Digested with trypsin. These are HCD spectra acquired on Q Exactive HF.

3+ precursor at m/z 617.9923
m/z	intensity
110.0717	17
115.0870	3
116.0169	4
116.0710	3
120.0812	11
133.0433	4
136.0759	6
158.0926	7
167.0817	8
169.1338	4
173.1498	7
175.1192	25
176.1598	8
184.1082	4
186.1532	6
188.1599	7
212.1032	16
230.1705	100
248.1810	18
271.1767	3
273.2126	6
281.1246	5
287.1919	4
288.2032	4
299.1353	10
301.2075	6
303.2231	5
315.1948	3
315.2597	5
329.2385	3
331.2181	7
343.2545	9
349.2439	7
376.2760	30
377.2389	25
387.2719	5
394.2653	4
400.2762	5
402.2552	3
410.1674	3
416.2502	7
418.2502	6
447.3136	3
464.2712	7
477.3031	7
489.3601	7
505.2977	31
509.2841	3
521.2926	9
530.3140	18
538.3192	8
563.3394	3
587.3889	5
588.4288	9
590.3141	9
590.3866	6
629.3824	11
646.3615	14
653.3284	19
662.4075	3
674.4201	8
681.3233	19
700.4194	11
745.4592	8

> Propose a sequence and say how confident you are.
* (+229.16)-FSGC(+57.02)PNSQASSIVLR [0.99]

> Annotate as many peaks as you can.
120.0812 (imm F); 133.0433 (imm C(cam)); 158.0926 (y1-17); 175.1192 (y1); 230.1705 (cleaved tag); 271.1767 (y2-17); 281.1246 (PNS-18 internal); 288.2032 (y2); 299.1353 (PNS internal); 349.2439 (a1); 377.2389 (b1); 387.2719 (y3); 464.2712 (b2); 521.2926 (b3); 587.3889 (y5); 653.3284 (a4); 674.4201 (y6); 681.3233 (b4); 745.4592 (y7)

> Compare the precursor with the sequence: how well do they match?
The error is +2.1 ppm relative to the theoretical m/z of 617.9910.

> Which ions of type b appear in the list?
b1, b2, b3 and b4.

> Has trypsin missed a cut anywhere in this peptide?
None present.